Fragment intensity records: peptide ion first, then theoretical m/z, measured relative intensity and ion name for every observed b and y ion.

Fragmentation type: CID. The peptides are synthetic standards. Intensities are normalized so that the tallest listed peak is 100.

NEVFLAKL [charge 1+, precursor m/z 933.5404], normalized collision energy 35
[331.234,12] [y3]
[343.161,49] [b3]
[444.318,19] [y4]
[490.230,39] [b4]
[591.386,42] [y5]
[603.314,56] [b5]
[674.351,100] [b6]
[690.455,33] [y6]
[802.446,21] [b7]
[819.497,5] [y7]

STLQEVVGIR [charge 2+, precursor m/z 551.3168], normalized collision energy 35
[175.119,24] [y1]
[189.087,5] [b2]
[288.203,15] [y2]
[302.171,4] [b3]
[345.224,100] [y3]
[400.735,8] [y7++]
[430.230,14] [b4]
[444.293,64] [y4]
[457.277,80] [y8++]
[507.801,5] [y9++]
[543.361,41] [y5]
[559.272,9] [b5]
[658.341,30] [b6]
[672.404,64] [y6]
[757.409,48] [b7]
[800.462,54] [y7]
[814.430,12] [b8]
[913.547,19] [y8]
[927.515,59] [b9]

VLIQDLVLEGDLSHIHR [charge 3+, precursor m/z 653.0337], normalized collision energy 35
[213.160,5] [b2]
[281.664,1] [y4++]
[326.244,2] [b3]
[467.746,2] [y8++]
[532.268,2] [y9++]
[569.329,2] [b5]
[588.810,6] [y10++]
[638.344,7] [y11++]
[694.886,6] [y12++]
[752.399,22] [y13++]
[816.429,40] [y14++]
[872.971,100] [y15++]
[929.513,6] [y16++]

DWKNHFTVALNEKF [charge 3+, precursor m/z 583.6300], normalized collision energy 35
[166.086,7] [y1]
[294.181,11] [y2]
[302.114,25] [b2]
[341.159,11] [b5++]
[361.198,7] [y6++]
[410.732,7] [y7++]
[414.693,43] [b6++]
[423.224,7] [y3]
[461.256,4] [y8++]
[465.217,32] [b7++]
[514.751,21] [b8++]
[534.790,39] [y9++]
[537.267,36] [y4]
[544.251,11] [b4]
[550.270,32] [b9++]
[603.319,7] [y10++]
[606.812,29] [b10++]
[650.351,46] [y5]
[660.341,18] [y11++]
[663.833,18] [b11++]
[681.310,43] [b5]
[721.388,79] [y6]
[724.388,68] [y12++]
[728.354,86] [b12++]
[792.402,100] [b13++]
[820.456,54] [y7]
[828.379,7] [b6]
[921.504,61] [y8]
[929.426,7] [b7]
[1028.495,4] [b8]
[1068.572,4] [y9]

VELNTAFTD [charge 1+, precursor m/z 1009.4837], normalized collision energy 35
[382.161,5] [y3]
[453.198,5] [y4]
[456.245,7] [b4]
[554.246,15] [y5]
[557.293,22] [b5]
[628.330,78] [b6]
[668.289,12] [y6]
[775.398,100] [b7]
[781.373,39] [y7]
[876.446,73] [b8]

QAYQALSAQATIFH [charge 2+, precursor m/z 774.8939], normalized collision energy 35
[303.145,10] [y2]
[363.166,11] [b3]
[416.229,19] [y3]
[491.225,5] [b4]
[517.277,21] [y4]
[562.262,8] [b5]
[588.314,21] [y5]
[593.814,4] [y11++]
[675.346,33] [b6]
[716.373,25] [y6]
[762.378,6] [b7]
[787.410,34] [y7]
[833.415,8] [b8]
[874.442,100] [y8]
[961.474,7] [b9]
[987.526,49] [y9]
[1032.511,9] [b10]
[1058.563,35] [y10]
[1133.559,12] [b11]
[1186.621,14] [y11]
[1246.643,2] [b12]
[1349.685,9] [y12]
[1393.711,3] [b13]

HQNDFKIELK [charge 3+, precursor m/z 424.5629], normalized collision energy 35
[130.602,1] [y2++]
[147.113,3] [y1]
[195.123,1] [y3++]
[260.197,21] [y2]
[266.125,3] [b2]
[315.713,2] [y5++]
[380.168,2] [b3]
[389.239,100] [y3]
[442.225,2] [b7++]
[495.195,51] [b4]
[502.324,15] [y4]
[503.782,5] [y8++]
[506.746,20] [b8++]
[563.288,5] [b9++]
[567.811,3] [y9++]
[630.419,3] [y5]
[642.263,8] [b5]
[770.358,2] [b6]

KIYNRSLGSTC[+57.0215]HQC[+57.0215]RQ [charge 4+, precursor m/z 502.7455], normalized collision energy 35
[364.666,4] [y5++]
[416.185,1] [y10+++]
[444.682,11] [y6++]
[463.208,7] [y3]
[466.769,8] [b8++]
[473.238,5] [b12+++]
[510.285,2] [b9++]
[515.925,2] [b13+++]
[535.244,3] [y13+++]
[567.232,5] [y9++]
[569.268,2] [b14+++]
[589.599,71] [y14+++]
[591.267,10] [y4]
[621.302,17] [b15+++]
[623.774,3] [y10++]
[627.293,100] [y15+++]
[640.824,2] [b11++]
[667.290,3] [y11++]
[675.394,3] [b5]
[709.354,4] [b12++]
[728.326,2] [y5]
[745.341,2] [y12++]

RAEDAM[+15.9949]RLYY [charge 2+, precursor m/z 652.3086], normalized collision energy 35
[228.146,3] [b2]
[345.145,6] [y2]
[357.188,11] [b3]
[423.698,12] [b7++]
[472.215,100] [b4]
[480.240,7] [b8++]
[538.740,22] [y8++]
[543.252,6] [b5]
[561.772,29] [b9++]
[614.330,3] [y4]
[690.288,2] [b6]
[832.402,52] [y6]
[947.429,6] [y7]
[1147.509,3] [y9]

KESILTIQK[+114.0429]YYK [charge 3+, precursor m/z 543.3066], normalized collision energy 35
[173.092,3] [b3++]
[229.634,4] [b4++]
[237.123,3] [y3++]
[258.145,7] [b2]
[286.176,2] [b5++]
[310.176,24] [y2]
[336.700,7] [b6++]
[345.177,2] [b3]
[358.192,12] [y4++]
[393.242,5] [b7++]
[422.222,16] [y5++]
[457.271,5] [b8++]
[458.261,37] [b4]
[473.239,53] [y3]
[478.764,48] [y6++]
[529.287,40] [y7++]
[571.345,34] [b5]
[578.340,15] [b9++]
[585.830,8] [y8++]
[642.372,7] [y9++]
[659.872,8] [b10++]
[672.393,70] [b6]
[685.888,7] [y10++]
[715.377,90] [y4]
[741.404,49] [b11++]
[750.409,34] [y11++]
[785.477,38] [b7]
[843.436,100] [y5]
[913.535,11] [b8]
[956.520,13] [y6]
[1057.568,5] [y7]

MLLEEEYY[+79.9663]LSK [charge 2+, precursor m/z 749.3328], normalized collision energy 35
[234.145,4] [y2]
[245.132,22] [b2]
[347.229,13] [y3]
[358.216,22] [b3]
[441.686,1] [y6++]
[487.258,21] [b4]
[506.207,1] [y7++]
[570.728,2] [y8++]
[590.259,34] [y4]
[616.301,16] [b5]
[627.271,91] [y9++]
[683.813,20] [y10++]
[753.322,4] [y5]
[882.365,15] [y6]
[908.407,14] [b7]
[1011.407,79] [y7]
[1140.450,80] [y8]
[1151.437,17] [b8]
[1253.534,100] [y9]
[1264.521,15] [b9]
[1351.553,15] [b10]
[1366.618,5] [y10]

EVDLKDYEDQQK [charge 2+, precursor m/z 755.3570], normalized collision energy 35
[344.145,11] [b3]
[403.230,16] [y3]
[457.229,5] [b4]
[518.257,26] [y4]
[527.246,16] [y8++]
[583.788,68] [y9++]
[585.324,5] [b5]
[641.302,45] [y10++]
[647.299,16] [y5]
[682.304,18] [b11++]
[690.836,21] [y11++]
[700.351,13] [b6]
[810.363,45] [y6]
[863.415,5] [b7]
[925.390,100] [y7]
[992.457,11] [b8]
[1053.485,47] [y8]
[1107.484,29] [b9]
[1166.569,13] [y9]
[1235.543,5] [b10]
[1281.596,8] [y10]
[1363.601,5] [b11]

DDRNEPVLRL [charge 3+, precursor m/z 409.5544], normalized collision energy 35
[201.147,1] [y3++]
[231.061,2] [b2]
[251.106,2] [b4++]
[288.203,5] [y2]
[299.208,100] [y5++]
[315.628,42] [b5++]
[364.154,27] [b6++]
[387.162,3] [b3]
[401.287,44] [y3]
[413.688,13] [b7++]
[470.230,2] [b8++]
[498.801,4] [y8++]
[500.355,19] [y4]
[501.205,12] [b4]
[548.281,6] [b9++]
[597.408,36] [y5]
[630.248,37] [b5]

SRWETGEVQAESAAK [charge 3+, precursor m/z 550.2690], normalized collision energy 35
[218.150,4] [y2]
[244.140,2] [b2]
[288.653,3] [y6++]
[289.187,4] [y3]
[352.682,17] [y7++]
[359.169,2] [b6++]
[376.219,14] [y4]
[402.217,31] [y8++]
[423.691,17] [b7++]
[430.220,2] [b3]
[466.738,2] [y9++]
[473.225,100] [b8++]
[495.249,4] [y10++]
[505.262,37] [y5]
[537.254,72] [b9++]
[559.262,6] [b4]
[572.773,45] [b10++]
[576.299,72] [y6]
[637.294,18] [b11++]
[660.310,6] [b5]
[680.810,9] [b12++]
[703.333,3] [y13++]
[704.357,79] [y7]
[716.329,9] [b13++]
[717.331,4] [b6]
[751.847,38] [b14++]
[803.426,11] [y8]
[846.374,38] [b7]
[932.468,1] [y9]
[945.442,15] [b8]